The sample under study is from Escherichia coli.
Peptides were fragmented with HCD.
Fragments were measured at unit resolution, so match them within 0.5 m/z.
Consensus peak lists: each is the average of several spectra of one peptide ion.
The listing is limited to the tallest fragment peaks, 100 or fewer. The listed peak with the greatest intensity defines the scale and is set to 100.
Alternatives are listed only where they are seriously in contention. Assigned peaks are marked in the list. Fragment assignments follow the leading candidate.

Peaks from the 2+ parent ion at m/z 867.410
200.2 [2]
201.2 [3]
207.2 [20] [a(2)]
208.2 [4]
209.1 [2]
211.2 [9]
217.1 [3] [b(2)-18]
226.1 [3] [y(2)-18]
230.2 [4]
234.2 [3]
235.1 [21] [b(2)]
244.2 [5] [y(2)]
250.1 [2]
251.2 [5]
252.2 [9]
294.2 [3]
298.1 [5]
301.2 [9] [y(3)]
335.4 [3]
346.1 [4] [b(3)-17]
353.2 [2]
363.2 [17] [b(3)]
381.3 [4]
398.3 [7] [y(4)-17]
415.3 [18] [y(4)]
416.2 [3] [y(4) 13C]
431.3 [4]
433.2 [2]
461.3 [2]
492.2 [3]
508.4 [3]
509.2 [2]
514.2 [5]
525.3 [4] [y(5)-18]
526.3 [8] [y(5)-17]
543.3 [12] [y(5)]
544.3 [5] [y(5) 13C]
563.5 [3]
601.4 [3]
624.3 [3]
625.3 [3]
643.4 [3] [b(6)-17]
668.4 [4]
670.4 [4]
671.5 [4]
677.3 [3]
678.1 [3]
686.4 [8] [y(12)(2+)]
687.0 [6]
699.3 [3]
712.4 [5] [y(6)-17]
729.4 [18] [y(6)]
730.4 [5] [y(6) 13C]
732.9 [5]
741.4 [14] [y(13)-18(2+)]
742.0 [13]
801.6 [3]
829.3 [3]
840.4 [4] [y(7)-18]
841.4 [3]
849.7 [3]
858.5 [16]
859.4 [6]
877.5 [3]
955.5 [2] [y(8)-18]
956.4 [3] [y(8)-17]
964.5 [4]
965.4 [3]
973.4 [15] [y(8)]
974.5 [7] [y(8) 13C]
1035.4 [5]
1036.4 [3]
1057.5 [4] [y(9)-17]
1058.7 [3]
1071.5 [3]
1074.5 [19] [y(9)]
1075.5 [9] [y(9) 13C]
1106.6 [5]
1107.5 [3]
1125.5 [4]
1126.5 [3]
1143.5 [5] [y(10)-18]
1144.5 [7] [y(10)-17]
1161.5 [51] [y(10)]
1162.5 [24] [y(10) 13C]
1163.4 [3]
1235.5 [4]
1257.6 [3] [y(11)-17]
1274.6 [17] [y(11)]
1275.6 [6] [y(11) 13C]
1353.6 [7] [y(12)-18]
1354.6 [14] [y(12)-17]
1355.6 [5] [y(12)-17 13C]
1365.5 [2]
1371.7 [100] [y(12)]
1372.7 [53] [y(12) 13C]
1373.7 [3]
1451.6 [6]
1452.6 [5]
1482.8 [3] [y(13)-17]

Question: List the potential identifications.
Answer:
1. YAQPLSTDEWQNGPK (confidence 99%)

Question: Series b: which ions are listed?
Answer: b2 and b3.

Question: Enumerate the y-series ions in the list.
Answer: y2, y3, y4, y5, y6, y8, y9, y10, y11 and y12.